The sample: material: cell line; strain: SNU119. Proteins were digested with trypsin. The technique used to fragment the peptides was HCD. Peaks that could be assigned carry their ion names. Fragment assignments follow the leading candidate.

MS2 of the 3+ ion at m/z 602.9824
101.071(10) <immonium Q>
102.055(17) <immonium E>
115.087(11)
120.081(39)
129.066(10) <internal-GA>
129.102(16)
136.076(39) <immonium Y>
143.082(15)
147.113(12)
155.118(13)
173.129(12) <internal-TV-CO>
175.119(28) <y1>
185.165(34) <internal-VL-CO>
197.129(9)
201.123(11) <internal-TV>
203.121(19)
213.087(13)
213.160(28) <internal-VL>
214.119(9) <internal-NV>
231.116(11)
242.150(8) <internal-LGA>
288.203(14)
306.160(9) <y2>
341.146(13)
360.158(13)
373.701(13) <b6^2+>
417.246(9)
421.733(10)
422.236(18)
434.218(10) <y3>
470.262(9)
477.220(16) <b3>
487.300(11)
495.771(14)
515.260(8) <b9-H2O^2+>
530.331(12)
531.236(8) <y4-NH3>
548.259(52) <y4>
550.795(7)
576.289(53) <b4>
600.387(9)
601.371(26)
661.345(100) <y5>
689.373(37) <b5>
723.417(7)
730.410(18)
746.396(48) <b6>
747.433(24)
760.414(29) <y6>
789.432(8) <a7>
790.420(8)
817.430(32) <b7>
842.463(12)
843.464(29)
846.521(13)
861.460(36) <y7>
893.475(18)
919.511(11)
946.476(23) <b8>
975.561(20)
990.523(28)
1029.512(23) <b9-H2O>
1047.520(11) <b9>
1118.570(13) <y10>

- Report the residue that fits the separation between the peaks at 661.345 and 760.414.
  Difference 99.069, in line with valine (V) (residue mass 99.068).

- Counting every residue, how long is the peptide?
  Peptide length = 15 residues.

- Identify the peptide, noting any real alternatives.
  {"[Carbamyl]-RYNVLGAETVLNQMR": "almost certain"}

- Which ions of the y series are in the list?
  y1, y2, y3, y4, y5, y6, y7 and y10.